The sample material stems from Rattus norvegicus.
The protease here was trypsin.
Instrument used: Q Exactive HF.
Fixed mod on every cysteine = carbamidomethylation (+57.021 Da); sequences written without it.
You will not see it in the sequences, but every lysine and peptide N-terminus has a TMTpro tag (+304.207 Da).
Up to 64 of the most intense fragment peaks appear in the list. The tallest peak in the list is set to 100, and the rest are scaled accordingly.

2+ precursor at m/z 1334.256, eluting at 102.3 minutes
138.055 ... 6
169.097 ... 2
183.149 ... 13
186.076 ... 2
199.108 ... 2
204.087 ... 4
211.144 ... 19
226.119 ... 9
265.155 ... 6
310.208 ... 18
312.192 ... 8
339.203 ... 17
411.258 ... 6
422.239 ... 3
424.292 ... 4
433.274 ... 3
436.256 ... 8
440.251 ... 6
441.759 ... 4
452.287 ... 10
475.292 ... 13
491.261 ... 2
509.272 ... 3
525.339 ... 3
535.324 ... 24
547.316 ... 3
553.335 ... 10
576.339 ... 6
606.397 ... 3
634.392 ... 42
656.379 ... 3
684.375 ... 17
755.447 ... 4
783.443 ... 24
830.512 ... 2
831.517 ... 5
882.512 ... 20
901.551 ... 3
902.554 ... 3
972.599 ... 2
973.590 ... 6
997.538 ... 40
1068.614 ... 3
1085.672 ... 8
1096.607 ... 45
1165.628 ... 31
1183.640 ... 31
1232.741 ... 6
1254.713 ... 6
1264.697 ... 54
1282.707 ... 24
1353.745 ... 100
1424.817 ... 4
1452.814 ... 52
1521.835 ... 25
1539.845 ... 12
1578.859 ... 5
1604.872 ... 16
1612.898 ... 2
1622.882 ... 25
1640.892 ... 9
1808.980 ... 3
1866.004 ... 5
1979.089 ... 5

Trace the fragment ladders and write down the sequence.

Taking the precursor at m/z 1334.256 with its charge of 2+, we get a neutral mass of 2666.497 Da.

y ladder, read from the C-terminal end, beginning with water plus a proton (19.018):
y2 265.155: +246.137 = maybe F + V; order not shown
y4 475.292: +210.137 = maybe L/I + P; order not shown
y5 576.339: +101.047 = T
Remainder from the last y ion to MH+: 2091.17 = unidentified residues

From the N-terminus, the b series, with one proton (1.007) as its origin:
b1 433.274: +432.267 = Q with the terminal +304.21
b2 547.316: +114.042 = N
b3 684.375: +137.059 = H
b4 783.443: +99.068 = V
b5 882.512: +99.069 = V
b6 997.538: +115.026 = D
b7 1096.607: +99.069 = V
b8 1183.640: +87.033 = S
b9 1282.707: +99.067 = V
b10 1353.745: +71.038 = A
b11 1452.814: +99.069 = V
b12 1539.845: +87.031 = S
b13 1640.892: +101.047 = T
b15 1808.980: +168.088 = maybe A + P; order not shown
b16 1866.004: +57.024 = G
b17 1979.089: +113.085 = L/I

Between the cleavages of b 1979.089 and y 576.339, by the precursor mass: 113.08 = L/I

Partial sequence: QNHVVDVSVAVST<gap 168.088>GLLT<gap 210.137><gap 246.137>. Leu and Ile weigh the same, so both are written L.

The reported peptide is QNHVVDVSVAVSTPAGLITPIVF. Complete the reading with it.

PA weighs 168.090, for the gap of 168.088.
PI weighs 210.137, for the gap of 210.137.
VF weighs 246.137, for the gap of 246.137.
Peptide mass: 2666.497 Da (calculated).

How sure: 0.99
Ion assignments: 1353.745 is b10, 1264.697 is b9-H2O, 1452.814 is b11, 1096.607 is b7, 997.538 is b6, 1183.640 is b8, 1165.628 is b8-H2O, 1622.882 is b13-H2O, 1521.835 is b12-H2O, 783.443 is b4, 1282.707 is b9, 882.512 is b5, 211.144 is int(PI), 684.375 is b3, 339.203 is int(PAGL), 475.292 is y4, 183.149 is int(PI-CO), 1539.845 is b12, 553.335 is int(PAGLIT), 452.287 is int(PAGLI), 226.119 is int(PAG), 1640.892 is b13, 312.192 is int(ITP), 411.258 is int(TPIV), 1254.713 is a9, 265.155 is y2, 576.339 is y5, 1866.004 is b16, 1979.089 is b17, 755.447 is a4, 1424.817 is a11, 656.379 is a3, 547.316 is b2, 433.274 is b1, 1068.614 is a7, 1808.980 is b15, 199.108 is int(TP), 169.097 is int(PA), 1612.898 is a13